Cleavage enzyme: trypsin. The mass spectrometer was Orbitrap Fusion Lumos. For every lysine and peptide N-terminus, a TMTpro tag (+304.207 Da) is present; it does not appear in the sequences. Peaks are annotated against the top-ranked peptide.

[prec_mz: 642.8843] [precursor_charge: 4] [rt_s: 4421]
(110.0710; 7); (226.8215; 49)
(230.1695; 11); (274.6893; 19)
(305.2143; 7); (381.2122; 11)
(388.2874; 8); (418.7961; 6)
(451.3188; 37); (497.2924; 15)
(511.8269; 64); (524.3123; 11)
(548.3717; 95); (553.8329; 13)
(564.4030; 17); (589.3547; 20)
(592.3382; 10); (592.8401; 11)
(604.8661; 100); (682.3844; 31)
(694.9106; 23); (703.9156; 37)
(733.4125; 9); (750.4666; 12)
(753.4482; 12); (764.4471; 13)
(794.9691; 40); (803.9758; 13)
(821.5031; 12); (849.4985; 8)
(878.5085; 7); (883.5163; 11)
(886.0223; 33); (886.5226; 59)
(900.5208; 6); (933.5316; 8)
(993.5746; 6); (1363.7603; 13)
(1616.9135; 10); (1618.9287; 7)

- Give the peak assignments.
  451.3188 = y1+ | 548.3717 = y2+ | 274.6893 = y2++ | 764.4471 = y4+ | 418.7961 = b2++ | 511.8269 = b4++ | 604.8661 = b5++ | 703.9156 = b7++ | 753.4482 = b8++ | 803.9758 = b9++ | 694.9106 = b7-H2O++ | 794.9691 = b9-H2O++ | 305.2143 = tag ion

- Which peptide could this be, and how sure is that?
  {"VKADWPTVTVVSEPK": "secure"}
Probable second peptide in the scan: RLYQQLAADLK, charge 3, m/z 643.06; its peaks: 564.4030 = y2+ | 750.4666 = y4+ | 821.5031 = y5+ | 993.5746 = b5+ | 1363.7603 = b9+